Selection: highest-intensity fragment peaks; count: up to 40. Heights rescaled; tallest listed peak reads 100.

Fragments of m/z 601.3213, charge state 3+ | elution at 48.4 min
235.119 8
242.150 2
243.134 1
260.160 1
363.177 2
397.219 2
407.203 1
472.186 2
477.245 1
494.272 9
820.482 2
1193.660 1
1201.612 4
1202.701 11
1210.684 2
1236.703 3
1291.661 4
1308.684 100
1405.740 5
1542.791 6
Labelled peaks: 260.160 y2 | 397.219 y3 | 494.272 y4 | 1193.660 b11 | 1308.684 b12 | 1405.740 b13 | 1542.791 b14 | 242.150 y2-H2O | 243.134 y2-NH3 | 477.245 y4-NH3 | 820.482 b7-NH3 | 1291.661 b12-NH3 | 235.119 PH internal | 363.177 PHQ internal | 472.186 PGMAD internal
Suggested sequence: RRIPVSQPGMADPHQL
Match probability: 90%
Alternatives: none in contention
Modifications: none; Precursor mass error: +0.2 ppm; Share of listed intensity explained: 87%; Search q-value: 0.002; Species: Homo sapiens; Stretches of unproven order: R1-A11, Q15-L16

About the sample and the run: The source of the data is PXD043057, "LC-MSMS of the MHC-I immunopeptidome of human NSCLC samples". The sample under study is from Homo sapiens. Recorded for this sample: material: lung tumor tissue; clinical group: non-small cell lung carcinoma; extract: MHC class I immunoprecipitation (W6/32), eluted peptides. Keep in mind that nobody digested this sample with a protease before measuring it. The peptides were measured on orbitrap.